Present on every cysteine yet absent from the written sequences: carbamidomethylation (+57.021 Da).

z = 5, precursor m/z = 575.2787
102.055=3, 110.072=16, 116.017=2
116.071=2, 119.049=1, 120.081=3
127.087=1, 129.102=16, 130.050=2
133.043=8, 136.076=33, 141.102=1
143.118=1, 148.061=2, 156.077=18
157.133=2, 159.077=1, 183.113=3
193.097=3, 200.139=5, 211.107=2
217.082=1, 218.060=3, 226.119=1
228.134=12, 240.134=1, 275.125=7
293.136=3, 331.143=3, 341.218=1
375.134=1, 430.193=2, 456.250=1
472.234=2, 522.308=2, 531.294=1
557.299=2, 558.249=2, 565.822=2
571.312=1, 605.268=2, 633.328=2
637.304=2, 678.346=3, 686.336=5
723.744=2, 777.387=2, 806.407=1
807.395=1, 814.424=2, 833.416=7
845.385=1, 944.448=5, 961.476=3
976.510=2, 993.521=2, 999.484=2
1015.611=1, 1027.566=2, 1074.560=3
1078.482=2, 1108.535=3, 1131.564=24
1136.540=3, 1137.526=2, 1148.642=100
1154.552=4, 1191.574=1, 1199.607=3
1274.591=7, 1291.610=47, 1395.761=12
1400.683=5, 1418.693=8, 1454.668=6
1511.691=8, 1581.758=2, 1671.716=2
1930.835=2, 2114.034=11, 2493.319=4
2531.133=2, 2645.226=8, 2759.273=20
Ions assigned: 102.055 [imm. E] | 110.072 [imm. H] | 120.081 [imm. F] | 133.043 [imm. C(cam)] | 136.076 [imm. Y] | 156.077 [y1] | 159.077 [int TG] | 200.139 [a2] | 211.107 [b2-NH3] | 218.060 [int CG] | 228.134 [b2] | 275.125 [y2-H2O] | 293.136 [y2] | 331.143 [int CGL] | 341.218 [b3] | 430.193 [y3] | 456.250 [b4] | 558.249 [y4] | 814.424 [b7] | 833.416 [y6] | 944.448 [y7-NH3] | 961.476 [y7] | 1074.560 [y8] | 1131.564 [y9] | 1274.591 [y10-NH3] | 1291.610 [y10] | 1400.683 [b13-H2O] | 1418.693 [b13] | 1454.668 [y11] | 1511.691 [y12] | 1581.758 [b14] | 1671.716 [y13] | 1930.835 [y16] | 2645.226 [y22] | 2759.273 [y23]
First choice: INLDKETKTGTCGYCGLQFKQHHH
Estimated probability: 0.99
Modified residues: only the fixed ones
Chemical formula: C123H190N38O38S2
Monoisotopic mass: 2871.3545 Da
Error: +0.9 ppm
Bonds covered: 18 of 23
Protein: NADH dehydrogenase [ubiquinone] iron-sulfur protein 6, mitochondrial (Ndufs6, P52503)
Position in protein: 93-116
Protein's organism: Mus musculus

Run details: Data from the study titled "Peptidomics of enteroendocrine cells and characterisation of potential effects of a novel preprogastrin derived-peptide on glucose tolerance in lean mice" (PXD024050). Organism: Mus musculus. Sample preparation did not include digestion with a protease. The peptides were measured on Q Exactive.